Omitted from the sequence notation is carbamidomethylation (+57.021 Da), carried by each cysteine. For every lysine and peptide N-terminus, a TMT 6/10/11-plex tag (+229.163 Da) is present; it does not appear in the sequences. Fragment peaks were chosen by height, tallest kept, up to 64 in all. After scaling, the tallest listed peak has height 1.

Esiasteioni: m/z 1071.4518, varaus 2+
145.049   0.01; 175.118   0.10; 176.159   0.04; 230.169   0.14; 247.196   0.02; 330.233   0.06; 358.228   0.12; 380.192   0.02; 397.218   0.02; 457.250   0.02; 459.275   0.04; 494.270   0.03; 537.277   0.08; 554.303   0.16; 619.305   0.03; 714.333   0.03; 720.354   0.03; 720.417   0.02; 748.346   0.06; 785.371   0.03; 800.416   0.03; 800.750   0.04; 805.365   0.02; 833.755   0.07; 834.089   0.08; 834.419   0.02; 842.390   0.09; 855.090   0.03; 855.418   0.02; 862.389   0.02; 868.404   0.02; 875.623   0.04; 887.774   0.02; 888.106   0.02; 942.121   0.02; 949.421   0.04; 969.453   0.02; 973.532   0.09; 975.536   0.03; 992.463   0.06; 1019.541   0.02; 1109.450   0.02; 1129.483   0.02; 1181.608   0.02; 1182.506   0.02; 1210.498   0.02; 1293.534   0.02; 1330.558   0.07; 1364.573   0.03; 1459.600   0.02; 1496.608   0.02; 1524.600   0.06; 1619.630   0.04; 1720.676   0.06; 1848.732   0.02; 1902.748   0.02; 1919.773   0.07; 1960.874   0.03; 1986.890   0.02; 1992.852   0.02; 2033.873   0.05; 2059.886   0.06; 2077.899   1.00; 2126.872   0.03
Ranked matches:
1. QTCEGGSCTM(+15.99)ACPPNAR	confident, 99%
Modified residues: oxidation on M10
Molecular formula: C79[13C]4H137N26[15N]O31S4
Mass error: -3.3 ppm
Matched intensity: 40%
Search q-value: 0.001
Organism: Nematostella vectensis
Stretches of unproven order: P14-A16
Explained peaks:
145.049   0.01 unknown; 175.118   0.10 y(1)+; 176.159   0.04 unknown; 230.169   0.14 whole tag; 247.196   0.02 unknown; 330.233   0.06 a(1)+; 358.228   0.12 b(1)+; 380.192   0.02 int PPNA; 397.218   0.02 unknown; 457.250   0.02 y(4)+; 459.275   0.04 b(2)+; 494.270   0.03 unknown; 537.277   0.08 y(5)-NH3+; 554.303   0.16 y(5)+; 619.305   0.03 b(3)+; 714.333   0.03 y(6)+; 720.354   0.03 a(4)+; 720.417   0.02 unknown; 748.346   0.06 b(4)+; 785.371   0.03 y(7)+; 800.416   0.03 unknown; 800.750   0.04 unknown; 805.365   0.02 b(5)+; 833.755   0.07 unknown; 834.089   0.08 unknown; 834.419   0.02 unknown; 842.390   0.09 unknown; 855.090   0.03 unknown; 855.418   0.02 unknown; 862.389   0.02 b(6)+; 868.404   0.02 y(8)-CH4SO+; 875.623   0.04 unknown; 887.774   0.02 unknown; 888.106   0.02 unknown; 942.121   0.02 unknown; 949.421   0.04 b(7)+; 969.453   0.02 y(9)-CH4SO+; 973.532   0.09 unknown; 975.536   0.03 unknown; 992.463   0.06 unknown; 1019.541   0.02 unknown; 1109.450   0.02 b(8)+; 1129.483   0.02 y(10)-CH4SO+; 1181.608   0.02 unknown; 1182.506   0.02 a(9)+; 1210.498   0.02 b(9)+; 1293.534   0.02 b(10)-CH4SO+; 1330.558   0.07 y(13)-CH4SO+; 1364.573   0.03 b(11)-CH4SO+; 1459.600   0.02 y(14)-CH4SO+; 1496.608   0.02 unknown; 1524.600   0.06 b(12)-CH4SO+; 1619.630   0.04 y(15)-CH4SO+; 1720.676   0.06 y(16)-CH4SO+; 1848.732   0.02 unknown; 1902.748   0.02 unknown; 1919.773   0.07 unknown; 1960.874   0.03 unknown; 1986.890   0.02 unknown; 1992.852   0.02 unknown; 2033.873   0.05 unknown; 2059.886   0.06 unknown; 2077.899   1.00 unknown; 2126.872   0.03 unknown

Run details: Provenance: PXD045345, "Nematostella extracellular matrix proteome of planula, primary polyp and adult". Organism of origin: Nematostella vectensis. Conditions of this sample: material: decellularized mesoglea (extracellular matrix). Digestion: trypsin. Acquisition was done on Q Exactive.